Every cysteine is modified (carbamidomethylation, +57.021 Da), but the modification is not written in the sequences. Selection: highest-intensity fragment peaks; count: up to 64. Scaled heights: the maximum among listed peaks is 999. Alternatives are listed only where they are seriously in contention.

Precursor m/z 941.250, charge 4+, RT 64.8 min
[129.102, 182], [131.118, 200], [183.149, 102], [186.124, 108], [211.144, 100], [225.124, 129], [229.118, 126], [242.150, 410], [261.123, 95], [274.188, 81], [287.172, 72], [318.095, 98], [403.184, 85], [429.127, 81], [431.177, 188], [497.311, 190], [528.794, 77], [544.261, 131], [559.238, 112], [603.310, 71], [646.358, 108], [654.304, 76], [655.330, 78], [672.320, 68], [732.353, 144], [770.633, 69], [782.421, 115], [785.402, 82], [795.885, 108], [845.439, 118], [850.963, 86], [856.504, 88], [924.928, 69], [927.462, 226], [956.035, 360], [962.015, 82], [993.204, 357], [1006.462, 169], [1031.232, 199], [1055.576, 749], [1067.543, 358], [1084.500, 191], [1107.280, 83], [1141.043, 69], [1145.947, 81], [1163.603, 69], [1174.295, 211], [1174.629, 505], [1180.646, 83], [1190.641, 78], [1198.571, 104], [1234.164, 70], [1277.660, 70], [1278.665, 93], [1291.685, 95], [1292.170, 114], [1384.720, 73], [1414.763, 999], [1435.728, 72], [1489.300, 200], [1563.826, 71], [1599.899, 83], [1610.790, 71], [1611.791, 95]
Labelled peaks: int(LP-CO) 183.149 | int(GK) 186.124 | int(LP) 211.144 | b2-NH3+ 225.124 | int(DI) 229.118 | b2+ 242.150 | int(PY) 261.123 | y2+ 274.188 | int(TGK) 287.172 | int(SDD) 318.095 | int(SDDI) 431.177 | int(PITGK) 497.311 | b5+ 559.238 | y5+ 603.310 | b6-H2O+ 654.304 | b6+ 672.320 | y6+ 732.353 | b7+ 785.402 | y7+ 845.439 | y15++ 850.963 | y17++ 956.035 | y28+++ 993.204 | y9+ 1055.576 | b33+++ 1163.603 | y33+++ 1174.295 | b23++ 1174.629 | y22++ 1190.641 | y23++ 1234.164 | b12-NH3+ 1278.665 | y24++ 1291.685 | y12+ 1414.763 | y28++ 1489.300
Possible identities:
  LQSDDILPLGKDSGPLSDPITGKPYVPLLEAEEVR | fairly confident
Modifications: none
Monoisotopic mass: 3760.9775 Da
Backbone bonds with an ion: 15 of 34
Protein's organism: Homo sapiens
Observed mass: 3760.971 Da

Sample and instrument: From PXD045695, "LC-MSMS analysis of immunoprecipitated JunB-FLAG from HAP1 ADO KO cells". Sample source (organism): Homo sapiens. Flag-Trap immunoprecipitation of JUNB-FLAG, on-bead reduction (DTT), alkylation (chloroacetamide), overnight Arg-C digestion, C18 desalting; nanoLC (Ultimate 3000, EASY-spray) coupled to Orbitrap Eclipse, label-free DDA. Sample details: strain: HAP1; material: cells; genotype: ADO knockout, transfected with JUNB-FLAG plasmid; health: chronic myelogenous leukemia derived cell line; treatment: non-targeting control siRNA; dose: 25 nM siRNA; medium: IMDM; extract: JUNB-FLAG immunoprecipitation (Flag-Trap), Arg-C digest. Acquired on Orbitrap Eclipse with HCD.